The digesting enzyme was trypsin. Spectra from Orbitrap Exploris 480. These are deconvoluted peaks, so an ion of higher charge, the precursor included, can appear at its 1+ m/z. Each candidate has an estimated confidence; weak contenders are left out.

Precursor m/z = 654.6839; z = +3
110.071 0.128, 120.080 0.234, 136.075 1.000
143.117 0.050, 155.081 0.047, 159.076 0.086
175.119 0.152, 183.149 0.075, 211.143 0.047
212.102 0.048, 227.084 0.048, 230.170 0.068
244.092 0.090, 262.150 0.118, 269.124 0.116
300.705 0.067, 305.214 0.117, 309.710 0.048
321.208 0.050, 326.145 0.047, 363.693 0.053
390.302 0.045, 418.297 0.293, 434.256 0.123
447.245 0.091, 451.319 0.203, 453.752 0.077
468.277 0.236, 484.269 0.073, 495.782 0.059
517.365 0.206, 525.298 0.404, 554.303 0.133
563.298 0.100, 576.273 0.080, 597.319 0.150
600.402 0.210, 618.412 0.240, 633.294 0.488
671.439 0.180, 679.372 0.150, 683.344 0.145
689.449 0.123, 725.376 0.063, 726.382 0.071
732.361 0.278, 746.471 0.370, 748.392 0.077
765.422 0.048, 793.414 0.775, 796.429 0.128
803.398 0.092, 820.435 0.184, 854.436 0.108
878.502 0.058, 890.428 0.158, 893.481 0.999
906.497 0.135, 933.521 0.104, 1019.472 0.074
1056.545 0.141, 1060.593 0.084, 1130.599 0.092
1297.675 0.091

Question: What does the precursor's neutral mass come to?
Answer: Mass (neutral) 1961.030 Da, computed as (m/z − 1.00728) × 3.

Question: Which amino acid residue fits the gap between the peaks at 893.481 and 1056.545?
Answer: The gap equals 163.064 and corresponds to tyrosine (Y), which has a residue mass of 163.063.

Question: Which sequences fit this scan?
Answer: [TMTpro]-YGPGNLYPLELHER, probability 99%

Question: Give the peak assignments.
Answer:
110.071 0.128 [imm(H)], 120.080 0.234 [unassigned], 136.075 1.000 [imm(Y)]
143.117 0.050 [unassigned], 155.081 0.047 [int GP], 159.076 0.086 [unassigned]
175.119 0.152 [y1], 183.149 0.075 [int PL-CO], 211.143 0.047 [int PL]
212.102 0.048 [int GPG], 227.084 0.048 [unassigned], 230.170 0.068 [unassigned]
244.092 0.090 [unassigned], 262.150 0.118 [unassigned], 269.124 0.116 [int PGN]
300.705 0.067 [unassigned], 305.214 0.117 [tag ion], 309.710 0.048 [unassigned]
321.208 0.050 [unassigned], 326.145 0.047 [int GPGN], 363.693 0.053 [unassigned]
390.302 0.045 [unassigned], 418.297 0.293 [unassigned], 434.256 0.123 [unassigned]
447.245 0.091 [y7++], 451.319 0.203 [unassigned], 453.752 0.077 [unassigned]
468.277 0.236 [b1], 484.269 0.073 [unassigned], 495.782 0.059 [unassigned]
517.365 0.206 [unassigned], 525.298 0.404 [b2], 554.303 0.133 [y4]
563.298 0.100 [unassigned], 576.273 0.080 [unassigned], 597.319 0.150 [unassigned]
600.402 0.210 [unassigned], 618.412 0.240 [unassigned], 633.294 0.488 [unassigned]
671.439 0.180 [unassigned], 679.372 0.150 [b4], 683.344 0.145 [y5]
689.449 0.123 [unassigned], 725.376 0.063 [unassigned], 726.382 0.071 [unassigned]
732.361 0.278 [unassigned], 746.471 0.370 [unassigned], 748.392 0.077 [unassigned]
765.422 0.048 [a5], 793.414 0.775 [b5], 796.429 0.128 [y6]
803.398 0.092 [unassigned], 820.435 0.184 [unassigned], 854.436 0.108 [unassigned]
878.502 0.058 [a6], 890.428 0.158 [unassigned], 893.481 0.999 [y7]
906.497 0.135 [b6], 933.521 0.104 [unassigned], 1019.472 0.074 [unassigned]
1056.545 0.141 [y8], 1060.593 0.084 [unassigned], 1130.599 0.092 [unassigned]
1297.675 0.091 [unassigned]

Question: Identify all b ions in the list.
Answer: b1, b2, b4, b5 and b6.

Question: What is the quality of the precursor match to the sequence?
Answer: Theoretical m/z = 654.6850, thus error = -1.7 ppm.

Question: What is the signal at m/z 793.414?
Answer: The peak at m/z 793.414 belongs to b5, i.e. the first 5 residues (YGPGN), charge 1+.